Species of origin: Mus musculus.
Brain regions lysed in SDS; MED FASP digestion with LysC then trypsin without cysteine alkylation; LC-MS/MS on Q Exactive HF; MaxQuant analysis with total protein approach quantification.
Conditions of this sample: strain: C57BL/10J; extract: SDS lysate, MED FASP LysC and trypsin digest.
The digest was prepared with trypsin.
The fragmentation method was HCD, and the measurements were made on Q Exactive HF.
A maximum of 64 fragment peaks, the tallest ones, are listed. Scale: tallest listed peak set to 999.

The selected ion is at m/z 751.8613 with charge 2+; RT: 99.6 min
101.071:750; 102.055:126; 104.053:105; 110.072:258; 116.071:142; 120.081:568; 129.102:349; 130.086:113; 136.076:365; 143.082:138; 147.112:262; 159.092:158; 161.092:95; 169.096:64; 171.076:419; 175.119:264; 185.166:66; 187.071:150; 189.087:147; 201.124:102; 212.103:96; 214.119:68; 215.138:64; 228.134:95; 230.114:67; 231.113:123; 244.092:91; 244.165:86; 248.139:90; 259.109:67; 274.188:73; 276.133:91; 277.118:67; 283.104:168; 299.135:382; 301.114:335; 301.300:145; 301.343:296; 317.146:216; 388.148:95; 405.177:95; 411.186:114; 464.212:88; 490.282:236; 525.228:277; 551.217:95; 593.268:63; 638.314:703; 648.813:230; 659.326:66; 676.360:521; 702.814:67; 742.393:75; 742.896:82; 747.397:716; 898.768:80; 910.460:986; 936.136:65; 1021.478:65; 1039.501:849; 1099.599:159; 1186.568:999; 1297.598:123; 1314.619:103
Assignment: STQFEYAWCLVR (99%)
Mods: none; Molecular formula: C69H99N17O19S; Precursor error: +3.8 ppm; Matched intensity: 64%; Protein match: Mitochondrial fission 1 protein (Fis1, Q9CQ92); Location: 33-44; Observed mass: 1501.708 Da; Order not fixed by the main ion series: S1-T2, C9-L10
Assignments:
mz,ion
101.071,imm(Q)
102.055,imm(E)
120.081,imm(F)
136.076,imm(Y)
159.092,imm(W)
161.092,a2
171.076,b2-H2O
175.119,y1
189.087,b2
212.103,internal TQ-H2O
230.114,internal TQ
248.139,internal QF-CO
259.109,internal FE-H2O
274.188,y2
276.133,internal QF
277.118,internal FE
299.135,b3-H2O
317.146,b3
405.177,internal QFE
464.212,b4
490.282,y4
648.813,y10-H2O^2
659.326,y5-NH3
676.360,y5
747.397,y6
910.460,y7
1039.501,y8
1186.568,y9
1297.598,y10-NH3
1314.619,y10